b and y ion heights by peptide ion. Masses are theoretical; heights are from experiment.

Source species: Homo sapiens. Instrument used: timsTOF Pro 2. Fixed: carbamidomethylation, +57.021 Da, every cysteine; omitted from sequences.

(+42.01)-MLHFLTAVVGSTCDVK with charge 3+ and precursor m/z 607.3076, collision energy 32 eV
246.1812 : 60 <y2>, 355.1629 : 32 <y6(2+)>, 361.2082 : 74 <y3>, 393.2044 : 45 <b6(2+)>, 424.2013 : 44 <b3>
433.2078 : 81 <y8(2+)>, 478.2571 : 49 <b8(2+)>, 521.2388 : 51 <y4>, 571.2697 : 78 <b4>, 599.8181 : 5 <b11(2+)>
622.2865 : 66 <y5>, 684.3538 : 71 <b5>, 709.3185 : 38 <y6>, 766.3400 : 66 <y7>, 767.3901 : 42 <y14(2+)>
785.4015 : 72 <b6>, 856.4386 : 46 <b7>, 865.4084 : 31 <y8>, 955.5070 : 100 <b8>, 1035.5139 : 30 <y10>
1054.5754 : 40 <b9>

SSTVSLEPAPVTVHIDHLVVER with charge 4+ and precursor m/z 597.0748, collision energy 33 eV
276.1190 : 41 <b3>, 403.2299 : 48 <y3>, 462.2195 : 42 <b5>, 502.2984 : 51 <y4>, 559.3093 : 55 <y9(2+)>
608.8435 : 64 <y10(2+)>, 615.3824 : 63 <y5>, 703.3698 : 46 <b14(2+)>, 704.3461 : 54 <b7>, 708.9016 : 69 <y12(2+)>
752.4413 : 48 <y6>, 757.4279 : 63 <y13(2+)>, 792.9465 : 56 <y14(2+)>, 841.4728 : 60 <y15(2+)>, 867.4683 : 100 <y7>
905.9941 : 62 <y16(2+)>, 980.5524 : 28 <y8>, 1117.6113 : 54 <y9>, 1216.6797 : 8 <y10>

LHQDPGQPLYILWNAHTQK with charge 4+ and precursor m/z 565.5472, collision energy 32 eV
251.1503 : 33 <b2>, 376.2191 : 30 <y3>, 379.2088 : 32 <b3>, 494.2358 : 99 <b4>, 513.2780 : 47 <y4>
555.8063 : 100 <y9(2+)>, 584.3151 : 46 <y5>, 591.2885 : 42 <b5>, 637.3380 : 53 <y10(2+)>, 648.3100 : 30 <b6>
688.3721 : 31 <b12(2+)>, 698.3580 : 31 <y6>, 776.3686 : 30 <b7>, 884.4373 : 30 <y7>, 986.5054 : 26 <b9>
997.5214 : 40 <y8>, 1110.6055 : 23 <y9>

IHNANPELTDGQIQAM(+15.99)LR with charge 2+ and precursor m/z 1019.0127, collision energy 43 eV
251.1503 : 48 <b2>, 288.2030 : 48 <y2>, 365.1932 : 33 <b3>, 435.2384 : 12 <y3>, 436.2303 : 100 <b4>
506.2755 : 54 <y4>, 550.2732 : 82 <b5>, 634.3341 : 22 <y5>, 647.3260 : 32 <b6>, 747.4182 : 27 <y6>
776.3686 : 33 <b7>, 875.4767 : 14 <y7>, 889.4526 : 54 <b8>, 932.4982 : 22 <y8>, 990.5003 : 28 <b9>
1047.5251 : 16 <y9>, 1105.5272 : 34 <b10>, 1148.5729 : 43 <y10>, 1162.5487 : 32 <b11>, 1261.6569 : 30 <y11>
1290.6073 : 22 <b12>, 1390.6995 : 29 <y12>, 1403.6914 : 23 <b13>, 1487.7522 : 22 <y13>, 1601.7952 : 12 <y14>
1602.7871 : 21 <b15>

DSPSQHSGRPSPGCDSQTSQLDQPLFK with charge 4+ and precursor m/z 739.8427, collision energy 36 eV
294.1812 : 50 <y2>, 407.2653 : 51 <y3>, 504.3181 : 44 <y4>, 515.2096 : 27 <b5>, 568.7576 : 48 <b11(2+)>
588.8166 : 42 <y10(2+)>, 632.3766 : 32 <y5>, 645.7947 : 47 <b13(2+)>, 652.2686 : 38 <b6>, 725.8101 : 39 <b14(2+)>
739.3005 : 28 <b7>, 747.4036 : 87 <y6>, 783.3235 : 45 <b15(2+)>, 826.8395 : 66 <b16(2+)>, 860.4876 : 33 <y7>
890.8688 : 60 <b17(2+)>, 941.3926 : 51 <b18(2+)>, 984.9087 : 40 <b19(2+)>, 988.5462 : 30 <y8>, 1048.9380 : 39 <b20(2+)>
1075.5782 : 46 <y9>, 1136.5079 : 22 <b11>, 1162.9934 : 100 <b22(2+)>, 1176.6260 : 34 <y10>

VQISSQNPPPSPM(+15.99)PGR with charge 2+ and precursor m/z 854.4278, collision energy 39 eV
232.1404 : 21 <y2>, 329.1932 : 64 <y3>, 341.2183 : 49 <b3>, 428.2504 : 47 <b4>, 476.2286 : 52 <y4>
515.2824 : 54 <b5>, 573.2814 : 66 <y5>, 643.3409 : 64 <b6>, 757.3661 : 17 <y7>, 757.3839 : 68 <b7>
854.4189 : 100 <y8>, 854.4366 : 65 <b8>, 951.4717 : 82 <y9>, 951.4894 : 50 <b9>, 1065.5146 : 65 <y10>
1135.5742 : 45 <b11>, 1280.6052 : 49 <y12>, 1480.7213 : 11 <y14>

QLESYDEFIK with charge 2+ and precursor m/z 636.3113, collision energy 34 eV
242.1499 : 76 <b2>, 260.1969 : 40 <y2>, 371.1925 : 59 <b3>, 458.2245 : 36 <b4>, 536.3079 : 44 <y4>
651.3348 : 98 <y5>, 736.3148 : 51 <b6>, 814.3981 : 40 <y6>, 901.4302 : 100 <y7>, 1012.4258 : 37 <b8>
1030.4728 : 39 <y8>, 1143.5569 : 36 <y9>

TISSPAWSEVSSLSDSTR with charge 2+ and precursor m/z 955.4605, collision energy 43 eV
363.1987 : 72 <y3>, 565.2576 : 67 <y5>, 678.3417 : 33 <y6>, 765.3737 : 55 <y7>, 852.4058 : 40 <y8>
951.4742 : 100 <y9>, 1058.5153 : 31 <b10>, 1080.5167 : 31 <y10>, 1167.5488 : 47 <y11>, 1353.6281 : 31 <y12>

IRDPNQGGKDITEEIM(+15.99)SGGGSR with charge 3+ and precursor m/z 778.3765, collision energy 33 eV
385.2194 : 100 <b3>, 391.2012 : 95 <b7(2+)>, 667.2828 : 35 <y7>, 724.3737 : 81 <b6>, 780.3669 : 62 <y8>
805.3779 : 59 <y16(2+)>, 838.4166 : 59 <b8>, 909.4095 : 37 <y9>, 966.5115 : 59 <b9>

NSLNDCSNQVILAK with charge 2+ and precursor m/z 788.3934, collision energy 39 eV
218.1499 : 70 <y2>, 315.1663 : 72 <b3>, 331.2340 : 85 <y3>, 429.2092 : 98 <b4>, 444.3181 : 100 <y4>
543.3865 : 76 <y5>, 544.2361 : 64 <b5>, 671.4451 : 71 <y6>, 704.2668 : 41 <b6>, 785.4880 : 58 <y7>
872.5200 : 46 <y8>, 905.3418 : 61 <b8>, 1032.5507 : 50 <y9>, 1033.4004 : 66 <b9>, 1132.4688 : 24 <b10>
1147.5776 : 26 <y10>, 1245.5529 : 38 <b11>, 1261.6205 : 33 <y11>, 1358.6368 : 51 <b12>